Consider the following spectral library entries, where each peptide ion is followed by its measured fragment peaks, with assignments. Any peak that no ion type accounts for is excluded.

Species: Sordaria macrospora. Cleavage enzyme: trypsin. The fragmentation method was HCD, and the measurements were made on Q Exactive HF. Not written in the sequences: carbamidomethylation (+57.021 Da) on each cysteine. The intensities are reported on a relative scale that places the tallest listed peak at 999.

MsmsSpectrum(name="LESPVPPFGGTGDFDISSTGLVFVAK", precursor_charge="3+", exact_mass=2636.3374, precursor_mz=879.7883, mz=[185.0922,197.1284,201.1238,215.1393,218.1505,219.1502,243.1344,247.1431,270.1807,284.1615,317.2197,330.1669,417.2517,427.2193,464.2877,498.2936,508.2768,526.2879,563.3565,676.4368,733.4603,834.5070,921.5430,1008.5751,1121.6548], relInt=[186,260,211,248,537,101,506,173,165,497,337,443,88,228,737,356,193,677,268,95,522,338,448,999,197], ion=["int SP","int PV","y2-NH3","a2","y2","int VF-CO","b2","int VF","int GLV","int SPV","y3","b3","int GLVF","b4","y4","a5","b5-H2O","b5","y5","y6","y7","y8","y9","y10","y11"])
Estimated confidence: 0.99

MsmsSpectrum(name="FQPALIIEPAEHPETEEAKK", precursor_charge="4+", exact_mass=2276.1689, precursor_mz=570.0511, mz=[259.1061,275.2065,276.1349,282.1814,298.1398,346.2432,395.2647,435.1974,444.2244,475.2857,508.3491,557.3089,670.3944,705.3802,931.4755,1068.5198,1365.6672], relInt=[169,153,438,999,250,146,336,374,148,79,74,493,500,80,958,80,73], ion=["b2-NH3","y2","b2","int PAL","int EPA","y3","int PALI","int PAEH","b4","y4","int PALII","b5","b6","y6","y8","y9","y12"])
Estimated confidence: 0.99

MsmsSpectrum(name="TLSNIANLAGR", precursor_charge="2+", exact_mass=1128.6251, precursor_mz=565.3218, mz=[86.0970,175.1201,186.0871,187.1445,202.0834,215.1393,228.1349,232.1411,299.1721,303.1779,398.2044,416.2642,530.3036,601.3428,714.4290,828.4609,898.4839,915.5076], relInt=[283,111,30,999,151,253,30,38,28,93,26,31,143,529,121,137,34,417], ion=["imm L/I","y1","int AN","a2","int SN","b2","int NI","y2","int NIA","y3","b4-H2O","y4","y5","y6","y7","y8","b9","y9"])
Estimated confidence: 0.99